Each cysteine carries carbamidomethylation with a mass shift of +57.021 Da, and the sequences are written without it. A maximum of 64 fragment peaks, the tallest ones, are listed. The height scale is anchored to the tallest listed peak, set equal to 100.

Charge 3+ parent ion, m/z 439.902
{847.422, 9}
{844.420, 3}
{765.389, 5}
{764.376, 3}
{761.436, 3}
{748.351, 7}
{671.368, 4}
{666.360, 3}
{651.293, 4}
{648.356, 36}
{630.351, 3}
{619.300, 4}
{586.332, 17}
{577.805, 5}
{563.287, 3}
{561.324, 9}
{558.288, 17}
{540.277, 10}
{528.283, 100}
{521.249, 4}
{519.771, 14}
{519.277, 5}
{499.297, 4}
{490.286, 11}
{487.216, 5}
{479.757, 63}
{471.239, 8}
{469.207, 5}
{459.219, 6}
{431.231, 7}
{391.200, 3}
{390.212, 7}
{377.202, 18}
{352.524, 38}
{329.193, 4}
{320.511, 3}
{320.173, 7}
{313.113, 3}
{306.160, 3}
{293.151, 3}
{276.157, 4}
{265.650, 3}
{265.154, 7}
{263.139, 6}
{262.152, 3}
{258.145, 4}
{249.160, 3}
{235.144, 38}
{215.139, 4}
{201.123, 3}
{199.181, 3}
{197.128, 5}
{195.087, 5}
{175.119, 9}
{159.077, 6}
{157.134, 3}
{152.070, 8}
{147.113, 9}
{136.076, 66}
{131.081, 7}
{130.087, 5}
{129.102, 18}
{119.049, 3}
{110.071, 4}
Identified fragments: y1 (175.119), y2 (262.152), y4 (390.212), y8^2 (431.231), y9^2 (479.757), y9^3 (320.173), y10^2 (528.283), y10^3 (352.524), b2 (263.139), y8-NH3 (844.420), y9-NH3^2 (471.239), y10-H2O^2 (519.277), b10-H2O^2 (519.771), b11-H2O^2 (563.287), a2 (235.144), int. AS-CO (131.081), int. AS (159.077), int. VP (197.128), int. SL (201.123), int. PPSLRD (666.360), immonium Y (136.076)
ID: YVPPSLRDGASR
How sure: 99%
Modified residues: none
Formula: C57H92N18O18
Calculated monoisotopic mass: 1316.6837 Da
Backbone bonds with an ion: 6 of 11
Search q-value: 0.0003
Measured neutral mass: 1316.684 Da
Order not fixed by the main ion series: Y1-V2, S5-D8, G9-A10

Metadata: Organisms in this study: Homo sapiens and Mus musculus. Experimental condition: strain: C57BL/6; material: cerebellum; genotype: wild type; extract: whole tissue lysate (8 M urea); method: Orbitrap Exploris 480. Cleavage enzyme: trypsin. The method of fragmentation was HCD.